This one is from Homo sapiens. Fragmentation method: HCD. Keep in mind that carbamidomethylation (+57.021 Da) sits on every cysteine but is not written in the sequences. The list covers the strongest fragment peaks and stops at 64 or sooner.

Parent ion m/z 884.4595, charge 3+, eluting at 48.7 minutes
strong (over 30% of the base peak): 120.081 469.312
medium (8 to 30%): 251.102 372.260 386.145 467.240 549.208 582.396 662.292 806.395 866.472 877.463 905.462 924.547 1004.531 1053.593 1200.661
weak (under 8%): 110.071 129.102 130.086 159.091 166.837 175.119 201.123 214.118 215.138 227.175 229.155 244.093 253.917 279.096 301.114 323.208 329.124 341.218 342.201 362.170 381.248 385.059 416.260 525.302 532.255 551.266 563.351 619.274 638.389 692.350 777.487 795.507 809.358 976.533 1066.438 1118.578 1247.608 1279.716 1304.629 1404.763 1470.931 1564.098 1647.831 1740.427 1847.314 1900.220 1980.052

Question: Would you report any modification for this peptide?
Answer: No.

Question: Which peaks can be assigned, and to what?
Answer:
ion	m/z
y3 +PKK	372.260
y4 +P	469.312
y5 +L	582.396
y7 +NV	795.507
y8 +E	924.547
y9 +E	1053.593
y10 +F	1200.661
y12 +GF	1404.763
y14 +NE	1647.831
b3 +RYF	467.240
b6 +PAG	692.350
b7 +N	806.395
b8 +V	905.462
b9 +V	1004.531
b10 +N	1118.578
b11 +E	1247.608
b12 +G	1304.629
y1-H2O	129.102
y1-NH3	130.086
a8	877.463
a9	976.533
internal NV	214.118
internal NE	244.093
internal NEG	301.114
internal PPK	323.208
imm. F	120.081

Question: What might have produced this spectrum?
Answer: {"RYFPAGNVVNEGFFEENVLPPKK": 0.99}

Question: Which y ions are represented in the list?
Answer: y3, y4, y5, y7, y8, y9, y10, y12 and y14.

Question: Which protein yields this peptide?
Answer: Golgi-associated plant pathogenesis-related protein 1 (GLIPR2, Q9H4G4), residues 132 to 154.